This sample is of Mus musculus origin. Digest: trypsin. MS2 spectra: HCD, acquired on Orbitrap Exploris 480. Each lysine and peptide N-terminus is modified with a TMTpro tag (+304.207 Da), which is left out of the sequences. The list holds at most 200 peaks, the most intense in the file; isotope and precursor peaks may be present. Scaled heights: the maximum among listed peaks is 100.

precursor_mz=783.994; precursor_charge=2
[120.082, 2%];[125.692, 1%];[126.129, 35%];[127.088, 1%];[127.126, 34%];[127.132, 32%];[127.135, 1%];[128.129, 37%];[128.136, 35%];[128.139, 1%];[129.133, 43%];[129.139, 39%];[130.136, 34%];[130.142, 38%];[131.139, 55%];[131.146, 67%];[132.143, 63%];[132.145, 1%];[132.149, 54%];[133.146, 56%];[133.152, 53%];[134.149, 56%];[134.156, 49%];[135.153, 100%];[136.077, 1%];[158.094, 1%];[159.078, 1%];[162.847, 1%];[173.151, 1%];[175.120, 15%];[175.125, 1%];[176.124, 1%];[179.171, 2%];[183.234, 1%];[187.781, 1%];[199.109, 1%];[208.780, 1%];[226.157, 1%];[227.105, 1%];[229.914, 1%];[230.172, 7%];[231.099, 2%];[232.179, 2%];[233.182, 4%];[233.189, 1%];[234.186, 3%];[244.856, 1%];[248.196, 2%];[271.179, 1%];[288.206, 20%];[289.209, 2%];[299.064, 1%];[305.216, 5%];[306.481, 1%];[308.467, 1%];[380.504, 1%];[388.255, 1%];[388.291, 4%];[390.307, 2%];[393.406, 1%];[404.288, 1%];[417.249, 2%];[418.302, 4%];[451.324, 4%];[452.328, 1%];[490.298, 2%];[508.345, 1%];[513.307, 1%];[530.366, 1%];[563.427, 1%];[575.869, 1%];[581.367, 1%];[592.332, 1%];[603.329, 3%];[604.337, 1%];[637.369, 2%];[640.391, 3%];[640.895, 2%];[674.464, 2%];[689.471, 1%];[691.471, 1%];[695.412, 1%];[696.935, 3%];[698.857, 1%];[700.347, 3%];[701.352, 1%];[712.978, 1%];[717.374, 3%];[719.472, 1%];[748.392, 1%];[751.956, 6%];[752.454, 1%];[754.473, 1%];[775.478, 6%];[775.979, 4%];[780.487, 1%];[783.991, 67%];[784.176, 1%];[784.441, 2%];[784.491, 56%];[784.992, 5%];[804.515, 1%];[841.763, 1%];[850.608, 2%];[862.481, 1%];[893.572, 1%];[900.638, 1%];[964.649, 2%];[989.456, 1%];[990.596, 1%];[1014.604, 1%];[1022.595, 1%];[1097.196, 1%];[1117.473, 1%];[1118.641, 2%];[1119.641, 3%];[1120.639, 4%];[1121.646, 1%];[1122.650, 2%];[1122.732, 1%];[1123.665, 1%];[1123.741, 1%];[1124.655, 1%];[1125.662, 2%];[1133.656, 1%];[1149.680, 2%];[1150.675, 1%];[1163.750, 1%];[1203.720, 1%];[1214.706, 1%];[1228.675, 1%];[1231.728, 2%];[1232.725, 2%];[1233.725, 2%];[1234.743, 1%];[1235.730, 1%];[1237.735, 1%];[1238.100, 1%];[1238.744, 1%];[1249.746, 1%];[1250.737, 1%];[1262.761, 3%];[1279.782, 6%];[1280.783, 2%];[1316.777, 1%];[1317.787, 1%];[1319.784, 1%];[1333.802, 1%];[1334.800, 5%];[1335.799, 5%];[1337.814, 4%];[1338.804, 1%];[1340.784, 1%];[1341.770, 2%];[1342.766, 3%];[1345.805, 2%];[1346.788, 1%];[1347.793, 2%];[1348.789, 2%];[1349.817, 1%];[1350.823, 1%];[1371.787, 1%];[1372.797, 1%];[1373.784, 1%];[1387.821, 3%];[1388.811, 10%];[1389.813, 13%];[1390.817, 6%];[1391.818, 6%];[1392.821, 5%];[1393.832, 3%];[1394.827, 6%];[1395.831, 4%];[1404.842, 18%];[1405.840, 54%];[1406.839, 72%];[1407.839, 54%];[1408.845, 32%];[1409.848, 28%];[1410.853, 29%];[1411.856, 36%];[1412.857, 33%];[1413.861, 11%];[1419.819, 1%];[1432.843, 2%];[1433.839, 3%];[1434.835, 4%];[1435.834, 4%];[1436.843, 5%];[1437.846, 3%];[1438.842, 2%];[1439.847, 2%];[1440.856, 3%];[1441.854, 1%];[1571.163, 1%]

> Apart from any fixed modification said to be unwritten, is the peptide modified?
No, none.

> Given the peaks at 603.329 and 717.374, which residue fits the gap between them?
A difference of 114.045 is observed; it matches asparagine (N), residue mass 114.043.

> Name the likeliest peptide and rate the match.
1. LKNWEIR: 99%

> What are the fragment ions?
126.129	reporter
127.126	reporter
127.132	reporter
127.135	reporter
128.129	reporter
128.136	reporter
128.139	reporter
129.133	reporter
129.139	reporter
130.136	reporter
130.142	reporter
131.139	reporter
131.146	reporter
132.143	reporter
132.145	reporter
132.149	reporter
133.146	reporter
133.152	reporter
134.149	reporter
134.156	reporter
135.153	reporter
158.094	y1-NH3
175.120	y1
176.124	y1 M+1
271.179	y2-NH3
288.206	y2
289.209	y2 M+1
305.216	cleaved tag
390.307	a1
417.249	y3
418.302	b1
575.869	b4^2
603.329	y4
604.337	y4 M+1
640.391	b5^2
640.895	b5^2 M+1
696.935	b6^2
700.347	y5-NH3
701.352	y5-NH3 M+1
717.374	y5
775.478	prec-NH3^2
775.979	prec-NH3^2 M+1
783.991	prec^2
784.491	prec^2 M+1
784.992	prec^2 M+2
850.608	b2
964.649	b3
1149.680	y6
1150.675	y6 M+1
1262.761	b5-NH3
1279.782	b5
1280.783	b5 M+1